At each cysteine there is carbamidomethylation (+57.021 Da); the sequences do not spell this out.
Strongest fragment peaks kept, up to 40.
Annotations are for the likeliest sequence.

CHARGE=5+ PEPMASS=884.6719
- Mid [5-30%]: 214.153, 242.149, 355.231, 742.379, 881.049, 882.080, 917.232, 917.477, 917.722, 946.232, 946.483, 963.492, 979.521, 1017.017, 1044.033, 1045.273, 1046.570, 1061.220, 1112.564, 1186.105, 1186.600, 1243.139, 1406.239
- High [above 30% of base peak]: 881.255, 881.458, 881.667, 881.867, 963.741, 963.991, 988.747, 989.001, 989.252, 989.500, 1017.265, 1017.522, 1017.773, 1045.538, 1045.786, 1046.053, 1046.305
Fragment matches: {"y15++": 881.458, "y17++": 979.521, "y18++": 1044.033, "y19++": 1112.564, "y20++": 1186.105, "b2+": 242.149, "b3+": 355.231, "a2+": 214.153, "p-H2O^5": 881.049, "p-NH3^5": 881.255, "y20++ M+1": 1186.600}
Candidates, best first: {"QLLLTADDRVNPCIGGVILFHET[Dehydrated]LYQKADDGRPFPQVIK": "30%", "anything else": "70%"}
Neutral mass: 4418.323 Da

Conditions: The origin of the sample is Mus musculus. Sample details: material: tibialis anterior muscle (pooled); extract: diGly (K-ε-GG) ubiquitin remnant peptide enrichment. Proteins were cut into peptides with trypsin. Peptides were fragmented with HCD and the spectra were recorded on Orbitrap Fusion Lumos.